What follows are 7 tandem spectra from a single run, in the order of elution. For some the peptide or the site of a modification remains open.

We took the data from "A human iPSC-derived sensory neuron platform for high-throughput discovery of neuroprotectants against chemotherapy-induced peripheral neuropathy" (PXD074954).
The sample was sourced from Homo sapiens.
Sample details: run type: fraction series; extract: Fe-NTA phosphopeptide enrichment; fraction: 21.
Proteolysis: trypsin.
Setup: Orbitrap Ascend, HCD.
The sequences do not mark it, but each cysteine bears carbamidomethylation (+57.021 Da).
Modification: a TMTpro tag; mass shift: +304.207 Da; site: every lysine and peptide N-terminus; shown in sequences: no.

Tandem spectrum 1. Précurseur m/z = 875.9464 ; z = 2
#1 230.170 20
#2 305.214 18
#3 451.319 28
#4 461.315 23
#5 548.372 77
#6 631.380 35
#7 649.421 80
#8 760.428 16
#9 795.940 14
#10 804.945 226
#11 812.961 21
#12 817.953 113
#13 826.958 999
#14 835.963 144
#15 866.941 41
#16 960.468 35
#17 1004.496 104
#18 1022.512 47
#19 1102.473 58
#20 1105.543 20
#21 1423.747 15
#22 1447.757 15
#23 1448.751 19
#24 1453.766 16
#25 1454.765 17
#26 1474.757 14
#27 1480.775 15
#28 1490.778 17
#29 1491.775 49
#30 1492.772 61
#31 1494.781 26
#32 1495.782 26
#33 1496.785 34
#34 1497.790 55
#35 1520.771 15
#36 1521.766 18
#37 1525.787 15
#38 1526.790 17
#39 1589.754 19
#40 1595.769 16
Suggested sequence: RTS[Phospho]EEDTPK [leaning, 65%]; or RT[Phospho]SEEDTPK [doubtful, 35%]
Annotated peaks, taking the likeliest candidate: cleaved tag (305.21); y1 (451.32); b1 (461.32); y2 (548.37); b3-98 (631.38); y3 (649.42); b4-98 (760.43); precursor-98^2 (826.96); precursor-18^2 (866.94); b6-98 (1004.50); b6 (1102.47); b7-98 (1105.54)

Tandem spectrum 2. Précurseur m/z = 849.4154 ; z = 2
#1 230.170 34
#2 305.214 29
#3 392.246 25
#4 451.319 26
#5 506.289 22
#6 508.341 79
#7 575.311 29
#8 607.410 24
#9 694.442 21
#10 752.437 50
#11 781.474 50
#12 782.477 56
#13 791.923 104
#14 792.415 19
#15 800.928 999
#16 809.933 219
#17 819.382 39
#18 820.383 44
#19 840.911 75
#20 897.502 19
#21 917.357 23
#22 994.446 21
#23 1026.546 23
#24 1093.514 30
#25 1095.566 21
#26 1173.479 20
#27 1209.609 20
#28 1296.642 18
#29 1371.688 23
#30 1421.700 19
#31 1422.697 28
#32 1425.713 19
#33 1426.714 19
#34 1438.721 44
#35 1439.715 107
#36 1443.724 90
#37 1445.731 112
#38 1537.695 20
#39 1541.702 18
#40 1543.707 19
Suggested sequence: SNS[Phospho]EDSSVGK [confident, 99%]
Annotated peaks: cleaved tag (305.21); b1 (392.25); y1 (451.32); b2 (506.29); y2 (508.34); b3-98 (575.31); y3 (607.41); y4 (694.44); y5 (781.47); b5-98 (819.38); b5 (917.36)

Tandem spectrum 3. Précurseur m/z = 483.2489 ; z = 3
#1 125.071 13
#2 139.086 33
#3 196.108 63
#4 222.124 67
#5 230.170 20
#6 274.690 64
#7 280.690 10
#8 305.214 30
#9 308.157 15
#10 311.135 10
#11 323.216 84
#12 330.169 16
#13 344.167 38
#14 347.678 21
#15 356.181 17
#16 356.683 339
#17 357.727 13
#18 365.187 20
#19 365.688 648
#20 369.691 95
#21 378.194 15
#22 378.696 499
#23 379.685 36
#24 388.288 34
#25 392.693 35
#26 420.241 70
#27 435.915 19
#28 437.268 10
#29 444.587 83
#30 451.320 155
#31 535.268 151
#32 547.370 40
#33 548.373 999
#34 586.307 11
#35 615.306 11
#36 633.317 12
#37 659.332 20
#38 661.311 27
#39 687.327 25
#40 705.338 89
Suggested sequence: DDTS[Phospho]PPK [confident, 98%]
Annotated peaks: y2^2 (274.69); cleaved tag (305.21); y3^2 (323.22); y4-98^2 (357.73); b1 (420.24); y1 (451.32); b2 (535.27); y2 (548.37); b4-98 (705.34)

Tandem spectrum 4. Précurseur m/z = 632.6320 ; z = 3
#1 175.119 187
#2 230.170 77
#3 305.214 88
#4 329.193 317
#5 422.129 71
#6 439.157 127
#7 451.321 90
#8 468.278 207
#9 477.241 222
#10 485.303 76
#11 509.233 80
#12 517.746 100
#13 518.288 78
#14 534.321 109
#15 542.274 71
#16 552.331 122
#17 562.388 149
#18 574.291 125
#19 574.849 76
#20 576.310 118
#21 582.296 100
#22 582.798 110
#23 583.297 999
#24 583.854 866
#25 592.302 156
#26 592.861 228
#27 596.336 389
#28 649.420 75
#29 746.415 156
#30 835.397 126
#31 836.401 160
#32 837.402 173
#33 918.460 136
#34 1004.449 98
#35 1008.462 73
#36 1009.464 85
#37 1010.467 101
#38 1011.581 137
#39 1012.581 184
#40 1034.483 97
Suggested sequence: YQSS[Phospho]QGDIGVSQSR [tentative, 55%]; or YQS[Phospho]SQGDIGVSQSR [tentative, 45%]
Annotated peaks, taking the likeliest candidate: y1 (175.12); cleaved tag (305.21); b1 (468.28); y4 (477.24); y5 (576.31); b2 (596.34); y7 (746.42); y9 (918.46)

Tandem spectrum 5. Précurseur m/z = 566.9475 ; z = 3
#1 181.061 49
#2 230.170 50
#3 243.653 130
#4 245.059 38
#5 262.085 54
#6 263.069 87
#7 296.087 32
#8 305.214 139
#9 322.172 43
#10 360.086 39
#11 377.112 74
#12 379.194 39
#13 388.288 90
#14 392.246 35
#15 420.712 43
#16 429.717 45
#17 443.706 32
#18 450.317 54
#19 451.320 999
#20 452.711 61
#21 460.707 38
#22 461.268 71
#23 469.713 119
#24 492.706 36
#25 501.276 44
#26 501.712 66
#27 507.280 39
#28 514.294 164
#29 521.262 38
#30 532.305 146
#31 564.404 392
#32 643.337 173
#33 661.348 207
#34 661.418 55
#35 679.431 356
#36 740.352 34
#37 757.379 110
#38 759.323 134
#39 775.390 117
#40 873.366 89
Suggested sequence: SS[Phospho]AENM[Oxidation]DLK [fairly confident, 95%]
Annotated peaks: NM[Oxidation] internal (262.09); M[Oxidation]D internal (263.07); cleaved tag (305.21); NM[Oxidation]D internal (377.11); b1 (392.25); y1 (451.32); b2-98 (461.27); b3-98 (532.31); y2 (564.40); b4-98 (661.35); y3-18 (661.42); y3 (679.43); b4 (759.32); b5-98 (775.39); b5 (873.37)

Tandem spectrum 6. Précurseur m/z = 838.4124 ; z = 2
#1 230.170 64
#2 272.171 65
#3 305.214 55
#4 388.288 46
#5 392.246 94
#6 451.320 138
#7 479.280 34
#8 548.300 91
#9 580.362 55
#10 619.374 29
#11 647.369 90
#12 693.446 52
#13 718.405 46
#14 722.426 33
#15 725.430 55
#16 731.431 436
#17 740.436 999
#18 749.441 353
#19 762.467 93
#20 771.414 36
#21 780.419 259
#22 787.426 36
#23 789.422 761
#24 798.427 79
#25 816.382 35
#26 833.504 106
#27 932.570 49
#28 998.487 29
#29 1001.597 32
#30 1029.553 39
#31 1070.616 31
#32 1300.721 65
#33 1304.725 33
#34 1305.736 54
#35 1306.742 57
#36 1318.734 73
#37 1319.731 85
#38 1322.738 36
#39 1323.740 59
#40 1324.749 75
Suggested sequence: SSS[Phospho]VAS[Phospho]LEK [fairly confident, 95%]
Annotated peaks: cleaved tag (305.21); b1 (392.25); y1 (451.32); b2 (479.28); b3-98 (548.30); y2 (580.36); b4-98 (647.37); y3 (693.45); b5-98 (718.41); y4-98 (762.47); precursor-98^2 (789.42); b5 (816.38); y5-98 (833.50); y6-98 (932.57); b7-98 (998.49)

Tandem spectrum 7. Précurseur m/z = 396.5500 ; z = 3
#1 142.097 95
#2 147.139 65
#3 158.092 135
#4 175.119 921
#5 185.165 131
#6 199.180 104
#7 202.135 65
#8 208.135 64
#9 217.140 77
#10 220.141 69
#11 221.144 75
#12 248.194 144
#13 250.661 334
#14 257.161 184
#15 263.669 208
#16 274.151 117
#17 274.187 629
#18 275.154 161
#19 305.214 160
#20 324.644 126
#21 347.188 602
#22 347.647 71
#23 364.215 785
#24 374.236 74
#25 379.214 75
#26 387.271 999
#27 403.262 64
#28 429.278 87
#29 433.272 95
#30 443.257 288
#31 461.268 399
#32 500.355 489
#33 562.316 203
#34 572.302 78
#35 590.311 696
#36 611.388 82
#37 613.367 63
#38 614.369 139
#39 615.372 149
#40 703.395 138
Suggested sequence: S[Phospho]SELLVR [tentative, 50%]; or SS[Phospho]ELLVR [tentative, 45%]
Annotated peaks, taking the likeliest candidate: y1-17 (158.09); y1 (175.12); y2-17 (257.16); y2 (274.19); cleaved tag (305.21); y3 (387.27); b2-98 (461.27); y4 (500.36); b3-98 (590.31); y5-18 (611.39); b4-98 (703.40)